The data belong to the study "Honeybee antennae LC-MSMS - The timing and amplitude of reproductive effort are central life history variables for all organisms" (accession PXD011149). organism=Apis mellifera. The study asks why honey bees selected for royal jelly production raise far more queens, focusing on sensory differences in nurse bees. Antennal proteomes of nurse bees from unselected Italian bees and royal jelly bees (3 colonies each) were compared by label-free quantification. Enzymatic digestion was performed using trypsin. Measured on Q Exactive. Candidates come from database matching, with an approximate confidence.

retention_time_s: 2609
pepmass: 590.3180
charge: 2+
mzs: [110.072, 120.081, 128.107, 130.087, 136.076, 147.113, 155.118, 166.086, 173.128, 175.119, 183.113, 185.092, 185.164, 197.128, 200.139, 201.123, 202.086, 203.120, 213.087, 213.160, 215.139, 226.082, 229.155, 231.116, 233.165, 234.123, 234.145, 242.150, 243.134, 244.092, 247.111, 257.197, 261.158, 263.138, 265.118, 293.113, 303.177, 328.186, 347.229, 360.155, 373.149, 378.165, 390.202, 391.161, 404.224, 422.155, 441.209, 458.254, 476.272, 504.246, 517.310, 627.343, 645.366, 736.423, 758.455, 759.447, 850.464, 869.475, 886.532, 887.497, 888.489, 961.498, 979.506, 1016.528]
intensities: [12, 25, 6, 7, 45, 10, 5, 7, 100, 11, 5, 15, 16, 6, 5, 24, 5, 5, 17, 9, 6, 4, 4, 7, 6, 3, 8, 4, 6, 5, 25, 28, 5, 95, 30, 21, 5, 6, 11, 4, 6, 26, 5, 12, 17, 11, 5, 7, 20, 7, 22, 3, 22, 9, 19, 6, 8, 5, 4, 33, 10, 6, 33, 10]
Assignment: TVENFIELSK (99%)
PTMs: none
Molecular formula: C53H86N12O18
Precursor mass error: +2.7 ppm
Share of listed intensity explained: 33%
Backbone bonds with an ion: 7 of 9
Source protein: Peptidyl-prolyl cis-trans isomerase (Ppib, A0A7M6UEA8)
Position in protein: 58-67
Taxon: Apis mellifera
Stretches of unproven order: T1-V2, F5-I6
Assignments: imm(F) at 120.081 | y1-NH3 at 130.087 | y1 at 147.113 | a2 at 173.128 | b2-H2O at 183.113 | b2 at 201.123 | y2 at 234.145 | y3 at 347.229 | internal ENF-H2O at 373.149 | internal FIE at 390.202 | internal ENF at 391.161 | y4-H2O at 458.254 | y4 at 476.272 | internal ENFI at 504.246 | y6 at 736.423 | y7 at 850.464 | y8-H2O at 961.498 | y8 at 979.506